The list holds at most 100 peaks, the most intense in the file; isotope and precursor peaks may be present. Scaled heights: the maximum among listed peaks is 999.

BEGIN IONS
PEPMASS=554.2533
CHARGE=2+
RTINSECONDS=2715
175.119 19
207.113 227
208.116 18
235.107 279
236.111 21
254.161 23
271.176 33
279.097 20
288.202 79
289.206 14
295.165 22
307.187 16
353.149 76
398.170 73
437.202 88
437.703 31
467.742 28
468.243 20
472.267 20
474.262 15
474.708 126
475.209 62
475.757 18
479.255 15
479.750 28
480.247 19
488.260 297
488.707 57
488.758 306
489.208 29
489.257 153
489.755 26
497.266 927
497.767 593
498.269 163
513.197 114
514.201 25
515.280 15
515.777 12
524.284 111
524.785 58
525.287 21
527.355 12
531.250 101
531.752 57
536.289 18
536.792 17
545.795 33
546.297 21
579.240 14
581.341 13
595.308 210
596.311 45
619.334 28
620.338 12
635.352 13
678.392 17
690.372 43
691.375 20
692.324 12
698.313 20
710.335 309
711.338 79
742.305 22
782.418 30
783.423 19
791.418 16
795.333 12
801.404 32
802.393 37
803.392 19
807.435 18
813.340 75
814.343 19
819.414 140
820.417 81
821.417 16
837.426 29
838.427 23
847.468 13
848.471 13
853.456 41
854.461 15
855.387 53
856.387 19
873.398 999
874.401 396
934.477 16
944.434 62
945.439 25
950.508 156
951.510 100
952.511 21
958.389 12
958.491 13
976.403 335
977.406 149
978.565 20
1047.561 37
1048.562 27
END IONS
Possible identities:
  YAYDGKDYI: 90%
  YAYDGKDYL: 10%
Intensity explained: 45% | Backbone bonds with an ion: 7 of 8 | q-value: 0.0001 | Neutral mass: 1106.492 Da
Peak labels for the first candidate:
y7	873.398
y7 iso1	874.401
b8	976.403
y6	710.335
b2	235.107
a2	207.113
y5	595.308
b8 iso1	977.406
b4	513.197
y7(2+)	437.202
y6 iso1	711.338
b7	813.340
b3	398.170
y8	944.434
b8(2+)	488.707
y7-H2O	855.387
y5 iso1	596.311
y7(2+) iso1	437.703
b8(2+) iso1	489.208
y8 iso1	945.439
b4 iso1	514.201
y2	295.165
b2 iso1	236.111
internal-YD	279.097
b6	698.313
y7-H2O iso1	856.387
b7 iso1	814.343
a2 iso1	208.116
b7-H2O	795.333
b8-H2O	958.389
y6-H2O	692.324
Probable co-eluting peptide: RPAFFAERL, 2+, precursor 553.81. Ions: b2 254.161, y2 288.202, b4 472.267, b5 619.334, y5 635.352, b6 690.372, y6 782.418, b7 819.414, y7 853.456, y8 950.508

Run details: Biological source: Homo sapiens. Recorded for this sample: extract: HLA ligand immunoaffinity purification; method: Orbitrap Fusion Lumos DDA. These are peptides measured without any protease digest. Which fragmentation method? CID.